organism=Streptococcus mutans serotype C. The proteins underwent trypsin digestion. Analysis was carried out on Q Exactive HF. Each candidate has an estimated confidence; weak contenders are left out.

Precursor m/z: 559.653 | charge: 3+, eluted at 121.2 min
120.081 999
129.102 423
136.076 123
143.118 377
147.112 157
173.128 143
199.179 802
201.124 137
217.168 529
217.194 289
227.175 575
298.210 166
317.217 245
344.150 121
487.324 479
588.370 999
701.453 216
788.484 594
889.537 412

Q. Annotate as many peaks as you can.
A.
y1 +K	147.112
y3 +GL	317.217
y5 +GL	487.324
y6 +T	588.370
y7 +L	701.453
y8 +S	788.484
y9 +T	889.537
b2 +LL	227.175
b3 +A	298.210
y1-H2O	129.102
a2	199.179
internal SL-CO	173.128
internal SL	201.124
imm(F)	120.081

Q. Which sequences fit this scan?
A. LLAVEDFTSLTGLGLK
Match probability: 99%

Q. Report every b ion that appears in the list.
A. b2 and b3.

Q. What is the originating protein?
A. Copper-exporting P-type ATPase (IGS65_005740, A0AAX1K0A7), residues 487 to 502.